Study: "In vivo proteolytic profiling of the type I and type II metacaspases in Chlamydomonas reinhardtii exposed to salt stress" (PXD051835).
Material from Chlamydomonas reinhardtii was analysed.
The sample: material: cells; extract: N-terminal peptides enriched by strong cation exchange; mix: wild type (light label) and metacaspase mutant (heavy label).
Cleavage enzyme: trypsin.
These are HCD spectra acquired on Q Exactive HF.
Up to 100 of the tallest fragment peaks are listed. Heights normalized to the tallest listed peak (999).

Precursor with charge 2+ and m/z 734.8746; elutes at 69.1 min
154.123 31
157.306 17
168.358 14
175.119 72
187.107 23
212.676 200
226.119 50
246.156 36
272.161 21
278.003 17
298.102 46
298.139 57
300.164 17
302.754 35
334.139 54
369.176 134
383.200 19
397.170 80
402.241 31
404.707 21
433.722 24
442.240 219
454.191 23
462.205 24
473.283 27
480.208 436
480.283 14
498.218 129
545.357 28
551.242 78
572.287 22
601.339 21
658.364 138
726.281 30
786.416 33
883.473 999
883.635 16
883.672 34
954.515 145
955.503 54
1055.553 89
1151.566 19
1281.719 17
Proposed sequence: QADVTAPQGGAAGVAR
Match probability: 99%
Also possible: none
Modifications: none | Theoretical neutral mass: 1467.7430 Da | Precursor error: -5.7 ppm | Intensity explained: 60% | Observed mass: 1467.735 Da | Stretches of unproven order: Q1-V4, G10-A11, G13-V14
Ions assigned: y1 = 175.12, int(PQ) = 226.12, y2 = 246.16, int(VTA) = 272.16, b3-NH3 = 298.10, b4-NH3 = 397.17, y4 = 402.24, y10-NH3^2 = 433.72, y10^2 = 442.24, y5 = 473.28, b5-NH3 = 498.22, y7 = 601.34, y8 = 658.36, y9 = 786.42, y10 = 883.47, y11 = 954.52, y12 = 1055.55